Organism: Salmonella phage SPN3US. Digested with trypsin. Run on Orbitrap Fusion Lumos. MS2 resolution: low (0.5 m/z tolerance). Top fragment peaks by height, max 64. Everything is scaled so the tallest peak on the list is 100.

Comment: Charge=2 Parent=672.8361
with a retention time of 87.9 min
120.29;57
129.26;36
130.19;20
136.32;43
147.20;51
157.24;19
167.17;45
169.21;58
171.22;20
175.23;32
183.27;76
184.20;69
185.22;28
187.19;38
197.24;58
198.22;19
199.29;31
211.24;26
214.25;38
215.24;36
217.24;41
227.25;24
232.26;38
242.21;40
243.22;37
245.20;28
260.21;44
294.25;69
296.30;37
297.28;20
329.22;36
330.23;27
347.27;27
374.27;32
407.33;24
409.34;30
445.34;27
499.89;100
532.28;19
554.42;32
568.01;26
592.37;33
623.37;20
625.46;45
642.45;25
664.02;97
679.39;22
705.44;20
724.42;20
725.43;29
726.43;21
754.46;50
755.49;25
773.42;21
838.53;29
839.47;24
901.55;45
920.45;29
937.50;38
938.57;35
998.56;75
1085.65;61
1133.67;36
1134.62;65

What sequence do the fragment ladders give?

Precursor record: m/z 672.8361 | charge 2+ | neutral mass 1343.658 Da.

y series, C-terminal residue first, counted from water plus a proton (19.018):
y1 147.20: +128.18 = K/Q
y2 294.25: +147.05 = F
y3 407.33: +113.08 = L/I
y4 554.42: +147.09 = F
y5 625.46: +71.04 = A
y6 754.46: +129.00 = E
y7 901.55: +147.09 = F
y8 998.56: +97.01 = P
y9 1085.65: +87.09 = S
From the end of the y ladder to the whole peptide (MH+): 259.01 = a gap, perhaps C(+57.02) + V, or K/Q + M

b series read N-terminus first; origin at a proton (1.007):
b2 260.21: +259.20 = a gap, perhaps C(+57.02) + V, or K/Q + M
b3 347.27: +87.06 = S

Sequence with mass gaps: <259.20>SPFEAFLF(K/Q). Any L could be I.

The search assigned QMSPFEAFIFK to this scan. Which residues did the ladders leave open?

- QM: calculated 259.099, observed 259.20
Whole peptide: calculated 1343.658 Da, measured 1343.658.

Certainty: 99%
Fragment ions: 120.29 [F immonium]; 129.26 [y1-H2O]; 147.20 [y1]; 232.26 [a2]; 242.21 [b2-H2O]; 260.21 [b2]; 294.25 [y2]; 329.22 [b3-H2O]; 347.27 [b3]; 407.33 [y3]; 499.89 [y8++]; 554.42 [y4]; 625.46 [y5]; 664.02 [p-H2O++]; 754.46 [y6]; 755.49 [y6 M+1]; 773.42 [b7-H2O]; 901.55 [y7]; 920.45 [b8-H2O]; 998.56 [y8]; 1085.65 [y9]